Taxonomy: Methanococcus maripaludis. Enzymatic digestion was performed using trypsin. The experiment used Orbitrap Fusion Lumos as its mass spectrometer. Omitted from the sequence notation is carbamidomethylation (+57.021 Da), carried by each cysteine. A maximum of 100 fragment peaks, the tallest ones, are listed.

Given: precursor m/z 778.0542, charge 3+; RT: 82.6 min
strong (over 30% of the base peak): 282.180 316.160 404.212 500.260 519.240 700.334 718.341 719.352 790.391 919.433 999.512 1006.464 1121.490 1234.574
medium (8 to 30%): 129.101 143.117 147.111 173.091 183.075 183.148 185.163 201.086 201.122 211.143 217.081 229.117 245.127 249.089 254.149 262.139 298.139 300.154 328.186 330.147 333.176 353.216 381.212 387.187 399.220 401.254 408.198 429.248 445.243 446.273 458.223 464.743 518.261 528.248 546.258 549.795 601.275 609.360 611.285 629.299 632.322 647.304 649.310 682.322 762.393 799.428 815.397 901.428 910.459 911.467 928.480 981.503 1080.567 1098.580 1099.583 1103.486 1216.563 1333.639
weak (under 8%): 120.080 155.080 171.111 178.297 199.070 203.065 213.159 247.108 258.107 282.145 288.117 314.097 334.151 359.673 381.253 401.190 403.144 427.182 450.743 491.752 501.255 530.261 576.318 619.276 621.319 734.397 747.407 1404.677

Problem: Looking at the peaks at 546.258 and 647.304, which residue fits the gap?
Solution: They sit 101.046 apart, and that matches threonine (T) (residue mass 101.048).

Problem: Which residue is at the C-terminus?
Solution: Lysine, symbol K.

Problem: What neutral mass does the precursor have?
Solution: 2331.141 Da = 3 × (m/z − 1.00728).

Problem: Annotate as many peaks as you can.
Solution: y1 +K = 147.111, y2 +D = 262.139, y3 +A = 333.176, y4 +A = 404.212, y5 +D = 519.240, y6 +L = 632.322, y7 +S = 719.352, y8 +A = 790.391, y9 +E = 919.433, y10 +S = 1006.464, y11 +D = 1121.490, y12 +L = 1234.574, y13 +V = 1333.639, y14 +A = 1404.677, b2 +EA = 201.086, b3 +V = 300.154, b4 +V = 399.220, b5 +M(ox) = 546.258, b6 +T = 647.304, b7 +A = 718.341, b8 +P = 815.397, b9 +I = 928.480, b10 +A = 999.512, b11 +V = 1098.580, y1-H2O = 129.101, y4-NH3 = 387.187, y9-H2O = 901.428, y11-H2O = 1103.486, y12-H2O = 1216.563, b2-H2O = 183.075, b3-H2O = 282.145, b4-H2O = 381.212, b5-H2O = 528.248, b6-H2O = 629.299, b7-H2O = 700.334, b9-H2O = 910.459, b10-H2O = 981.503, b11-H2O = 1080.567, a2 = 173.091, a5 = 518.261, int(AV-CO) = 143.117, int(AV) = 171.111, int(PI-CO) = 183.148, int(VL-CO) = 185.163, int(SE-H2O) = 199.070, int(SL) = 201.122, int(DS) = 203.065, int(PI) = 211.143, int(VL) = 213.159, int(SE) = 217.081, int(LD) = 229.117, int(VM(ox)) = 247.108, int(M(ox)T) = 249.089, int(DAA) = 258.107, int(API) = 282.180, int(SEA) = 288.117, int(VLD) = 328.186, int(APIA) = 353.216, int(DSEA) = 403.144, int(PIAVLD) = 609.360, b9-H2O isotope = 911.467, b11 isotope = 1099.583

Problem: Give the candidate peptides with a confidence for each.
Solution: EAVVM(ox)TAPIAVLDSEASLDAADK
Reliability: 99%
Lower-ranked matches: none in contention

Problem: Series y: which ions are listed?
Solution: y1, y2, y3, y4, y5, y6, y7, y8, y9, y10, y11, y12, y13 and y14.

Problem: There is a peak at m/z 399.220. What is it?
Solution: Ion b4 is the peak at m/z 399.220: the first 4 residues (EAVV), charge 1+.